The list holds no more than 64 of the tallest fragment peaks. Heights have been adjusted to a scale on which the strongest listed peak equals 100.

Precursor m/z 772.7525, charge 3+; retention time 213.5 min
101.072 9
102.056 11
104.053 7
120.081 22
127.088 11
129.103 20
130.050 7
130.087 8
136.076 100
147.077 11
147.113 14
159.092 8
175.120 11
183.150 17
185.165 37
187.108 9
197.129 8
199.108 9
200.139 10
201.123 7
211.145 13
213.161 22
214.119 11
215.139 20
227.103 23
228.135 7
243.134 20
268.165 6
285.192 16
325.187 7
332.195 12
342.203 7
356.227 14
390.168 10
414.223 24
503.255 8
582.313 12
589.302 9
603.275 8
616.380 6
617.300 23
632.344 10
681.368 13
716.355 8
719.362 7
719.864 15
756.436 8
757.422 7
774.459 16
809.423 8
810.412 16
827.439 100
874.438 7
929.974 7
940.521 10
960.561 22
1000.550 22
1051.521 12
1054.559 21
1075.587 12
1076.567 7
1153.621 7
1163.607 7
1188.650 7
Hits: {"(carb)-LKAFLASPEYVNLPINGNGKQ": 0.99}
PTMs: carbamylation on the N-terminus
Formula: C105H166N28O31
Calculated mass: 2315.2274 Da
Intensity explained: 66%
From protein: Glutathione S-transferase P (GSTP1, P09211)
Residues the ladder does not order: L1-K2, F4-L5, A6-S7, P8-E9, P14-I15, G17-N18, G19-K20
Ions assigned:
* 101.07 = immonium Q
* 102.06 = immonium E
* 120.08 = immonium F
* 129.10 = a1+
* 130.05 = y1-NH3+
* 136.08 = immonium Y
* 147.08 = y1+
* 183.15 = int. LP-CO
* 199.11 = int. PE-CO
* 200.14 = int. KA
* 211.15 = int. LP
* 214.12 = int. VN
* 227.10 = int. PE
* 228.14 = int. NL
* 268.17 = b2-NH3+
* 285.19 = b2+
* 325.19 = int. NLP
* 332.20 = y3+
* 356.23 = b3+
* 390.17 = int. PEY
* 414.22 = y8++
* 503.26 = y5+
* 582.31 = b10++
* 603.28 = int. PEYVN
* 616.38 = b5+
* 617.30 = y6+
* 756.44 = b7-H2O+
* 757.42 = b7-NH3+
* 774.46 = b7+
* 810.41 = y8-NH3+
* 827.44 = y8+
* 940.52 = y9+
* 1000.55 = b9+
* 1054.56 = y10+
* 1076.57 = b20-H2O++
* 1153.62 = y11+
* 1163.61 = b10+

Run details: Sample source (organism): Homo sapiens. Sample conditions: material: cell line; strain: IGROV1. How were the ions fragmented? By HCD.